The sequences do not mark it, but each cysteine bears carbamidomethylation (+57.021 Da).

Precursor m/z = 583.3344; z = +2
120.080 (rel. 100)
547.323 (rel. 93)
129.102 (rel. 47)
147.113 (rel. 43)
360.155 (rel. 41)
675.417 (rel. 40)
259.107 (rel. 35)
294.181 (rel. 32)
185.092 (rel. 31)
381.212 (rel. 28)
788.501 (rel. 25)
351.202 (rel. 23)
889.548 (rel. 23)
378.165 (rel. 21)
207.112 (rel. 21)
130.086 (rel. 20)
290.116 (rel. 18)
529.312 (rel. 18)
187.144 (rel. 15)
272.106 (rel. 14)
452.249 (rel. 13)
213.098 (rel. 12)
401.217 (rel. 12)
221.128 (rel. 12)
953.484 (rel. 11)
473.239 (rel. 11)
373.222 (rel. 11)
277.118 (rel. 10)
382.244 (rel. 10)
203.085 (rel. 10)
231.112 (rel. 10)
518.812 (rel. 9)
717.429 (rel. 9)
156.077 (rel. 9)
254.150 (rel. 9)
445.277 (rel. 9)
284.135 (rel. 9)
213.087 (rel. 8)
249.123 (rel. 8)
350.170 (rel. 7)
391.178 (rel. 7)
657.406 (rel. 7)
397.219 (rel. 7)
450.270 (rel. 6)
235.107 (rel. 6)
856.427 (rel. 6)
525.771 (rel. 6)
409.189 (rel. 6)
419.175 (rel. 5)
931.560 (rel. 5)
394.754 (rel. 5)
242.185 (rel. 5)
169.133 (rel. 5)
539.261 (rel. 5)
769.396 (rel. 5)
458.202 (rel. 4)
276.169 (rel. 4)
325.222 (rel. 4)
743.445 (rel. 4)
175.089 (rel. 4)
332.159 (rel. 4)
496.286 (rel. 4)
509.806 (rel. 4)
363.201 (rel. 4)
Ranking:
#1 (ac)-SFTIKPVGFK	0.99
Mods: acetylation on the N-terminus | Elemental formula: C57H88N12O14 | Precursor mass error: -0.0 ppm | Matched intensity: 65% | Bond coverage: 9 of 9 | Protein: Integrin beta-3 (ITGB3, P05106) | Measured neutral mass: 1164.654 Da
Annotation: 147.113 [y1]; 294.181 [y2]; 351.202 [y3]; 450.270 [y4]; 547.323 [y5]; 675.417 [y6]; 788.501 [y7]; 394.754 [y7(2+)]; 889.548 [y8]; 445.277 [y8(2+)]; 518.812 [y9(2+)]; 277.118 [b2]; 378.165 [b3]; 129.102 [y1-18]; 130.086 [y1-17]; 276.169 [y2-18]; 509.806 [y9-18(2+)]; 259.107 [b2-18]; 360.155 [b3-18]; 473.239 [b4-18]; 249.123 [a2]; 350.170 [a3]; 242.185 [internal IK]; 254.150 [internal PVG]; 325.222 [internal KPV]; 382.244 [internal KPVG]; 401.217 [internal PVGF]; 120.080 [imm F]

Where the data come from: The origin of the sample is Homo sapiens. Sample conditions: clinical group: histologically normal; time: adult; material: platelets; extract: SDS-PAGE gel protein fractionation; method: gel fractionation, LTQ Orbitrap Elite; fraction: 06. The protein sample was treated with trypsin for digestion. Ion dissociation was performed by HCD.